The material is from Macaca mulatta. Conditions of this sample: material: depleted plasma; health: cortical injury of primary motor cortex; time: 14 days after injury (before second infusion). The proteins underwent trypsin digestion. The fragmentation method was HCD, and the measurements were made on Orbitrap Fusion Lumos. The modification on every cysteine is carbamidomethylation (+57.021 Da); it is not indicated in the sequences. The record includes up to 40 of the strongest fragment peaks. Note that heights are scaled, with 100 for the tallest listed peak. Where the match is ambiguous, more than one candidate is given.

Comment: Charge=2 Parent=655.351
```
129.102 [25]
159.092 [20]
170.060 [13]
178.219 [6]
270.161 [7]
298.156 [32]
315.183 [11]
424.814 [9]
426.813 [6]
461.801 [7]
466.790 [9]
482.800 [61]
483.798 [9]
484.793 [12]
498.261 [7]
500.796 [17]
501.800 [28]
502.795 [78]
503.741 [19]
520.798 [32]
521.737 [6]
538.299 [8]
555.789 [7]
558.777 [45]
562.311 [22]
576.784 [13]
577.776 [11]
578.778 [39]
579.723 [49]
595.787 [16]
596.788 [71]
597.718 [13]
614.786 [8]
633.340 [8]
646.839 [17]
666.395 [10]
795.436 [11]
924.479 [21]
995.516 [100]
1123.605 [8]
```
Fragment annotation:
y4	538.299
y5	666.395
y6	795.436
y7	924.479
y8	995.516
y8^2	498.261
y9	1123.605
y9^2	562.311
b2	315.183
b2-NH3	298.156
prec-NH3^2	646.839
immonium W	159.092
Possible identities:
#1 WKAEEKLYSR (99%)
Formula: C60H92N16O17
Backbone bonds with an ion: 6 of 9
Neutral mass: 1308.687 Da